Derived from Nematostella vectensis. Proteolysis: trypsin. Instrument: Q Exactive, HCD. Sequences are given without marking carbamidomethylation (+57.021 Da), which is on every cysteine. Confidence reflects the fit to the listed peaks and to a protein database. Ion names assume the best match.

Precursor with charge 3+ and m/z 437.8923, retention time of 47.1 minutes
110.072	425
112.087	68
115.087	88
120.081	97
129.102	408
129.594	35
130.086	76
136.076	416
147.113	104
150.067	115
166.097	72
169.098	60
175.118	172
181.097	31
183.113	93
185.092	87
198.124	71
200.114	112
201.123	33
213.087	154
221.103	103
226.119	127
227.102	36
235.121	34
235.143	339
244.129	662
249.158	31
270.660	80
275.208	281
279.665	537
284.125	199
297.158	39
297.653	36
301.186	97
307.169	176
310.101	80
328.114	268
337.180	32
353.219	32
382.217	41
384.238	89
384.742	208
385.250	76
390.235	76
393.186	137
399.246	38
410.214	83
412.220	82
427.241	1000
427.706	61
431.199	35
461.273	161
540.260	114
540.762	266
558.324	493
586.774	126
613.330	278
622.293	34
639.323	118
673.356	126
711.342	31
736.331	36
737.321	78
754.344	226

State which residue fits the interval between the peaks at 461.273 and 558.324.
The residue matching the gap of 97.051 is proline (P), residue mass 97.053.

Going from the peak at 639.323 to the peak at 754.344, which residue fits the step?
With a residue mass of 115.027, aspartate (D) matches the gap of 115.021.

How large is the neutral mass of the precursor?
The value is 1310.655 Da, the product of (m/z − 1.00728) and 3.

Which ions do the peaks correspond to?
147.113 -> y1 +K; 275.208 -> y2 +K; 390.235 -> y3 +D; 461.273 -> y4 +A; 558.324 -> y5 +P; 279.665 -> y5 2+; 673.356 -> y6 +D; 337.180 -> y6 2+; 200.114 -> b1 +[Carbamyl]-R; 427.241 -> b3 +LN; 639.323 -> b5 +PD; 754.344 -> b6 +D; 129.102 -> y1-H2O; 130.086 -> y1-NH3; 129.594 -> y2-NH3 2+; 270.660 -> y5-H2O 2+; 410.214 -> b3-NH3; 622.293 -> b5-NH3; 736.331 -> b6-H2O; 737.321 -> b6-NH3; 399.246 -> a3; 284.125 -> int(DPA); 328.114 -> int(PDD); 412.220 -> int(PADK); 112.087 -> Imm-R-NH3

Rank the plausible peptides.
1) [Carbamyl]-RLNPDDPADKK (fairly high)